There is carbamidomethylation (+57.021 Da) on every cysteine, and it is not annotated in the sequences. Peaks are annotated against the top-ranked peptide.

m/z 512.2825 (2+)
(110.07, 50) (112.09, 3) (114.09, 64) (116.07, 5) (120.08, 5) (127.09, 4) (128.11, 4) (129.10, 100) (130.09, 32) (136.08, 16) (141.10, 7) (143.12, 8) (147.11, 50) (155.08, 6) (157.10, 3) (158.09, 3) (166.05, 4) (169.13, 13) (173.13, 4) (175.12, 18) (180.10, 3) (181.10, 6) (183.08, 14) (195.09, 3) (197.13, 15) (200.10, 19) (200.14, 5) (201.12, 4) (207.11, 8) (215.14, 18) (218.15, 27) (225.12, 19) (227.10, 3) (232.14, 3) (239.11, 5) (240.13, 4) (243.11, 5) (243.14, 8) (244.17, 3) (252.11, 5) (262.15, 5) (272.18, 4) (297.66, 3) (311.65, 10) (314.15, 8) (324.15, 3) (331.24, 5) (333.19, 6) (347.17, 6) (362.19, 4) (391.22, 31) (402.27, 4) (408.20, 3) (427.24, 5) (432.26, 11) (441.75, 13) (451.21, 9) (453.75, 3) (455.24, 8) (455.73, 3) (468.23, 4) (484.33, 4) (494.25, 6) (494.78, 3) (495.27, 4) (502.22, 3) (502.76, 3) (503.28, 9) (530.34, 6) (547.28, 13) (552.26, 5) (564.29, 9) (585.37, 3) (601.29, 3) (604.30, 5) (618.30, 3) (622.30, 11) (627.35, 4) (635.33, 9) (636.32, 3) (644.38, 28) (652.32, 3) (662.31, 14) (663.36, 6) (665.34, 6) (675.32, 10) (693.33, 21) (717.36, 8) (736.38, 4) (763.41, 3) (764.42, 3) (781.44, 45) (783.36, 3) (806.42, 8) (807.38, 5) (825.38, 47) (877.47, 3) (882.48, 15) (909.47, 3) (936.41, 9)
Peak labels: 147.11 [y1 +K] | 218.15 [y2 +A] | 331.24 [y3 +L] | 402.27 [y4 +A] | 530.34 [y5 +Q] | 644.38 [y6 +N] | 781.44 [y7 +H] | 391.22 [y7++] | 882.48 [y8 +T] | 441.75 [y8++] | 243.14 [b2 +[Acetyl]-VT] | 622.30 [b5 +HNQ] | 311.65 [b5++] | 693.33 [b6 +A] | 347.17 [b6++] | 806.42 [b7 +L] | 129.10 [y1-H2O] | 130.09 [y1-NH3] | 200.14 [y2-H2O] | 201.12 [y2-NH3] | 627.35 [y6-NH3] | 225.12 [b2-H2O] | 362.19 [b3-H2O] | 675.32 [b6-H2O] | 114.09 [a1] | 215.14 [a2] | 665.34 [a6] | 503.28 [precursor-H2O++] | 200.10 [QA internal] | 239.11 [TH internal] | 243.11 [NQ internal] | 252.11 [HN internal] | 314.15 [NQA internal] | 427.24 [NQAL internal] | 451.21 [HNQA internal] | 110.07 [immonium H]
Peptide: [Acetyl]-VTHNQALAK, moderate, 80% or other, very low, 20%
Neutral mass: 1022.550 Da

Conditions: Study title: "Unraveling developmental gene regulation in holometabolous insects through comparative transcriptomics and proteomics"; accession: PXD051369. Sample origin: Bombyx mori. enzyme=trypsin. Fragment spectra were generated by HCD and measured on Orbitrap Exploris 480.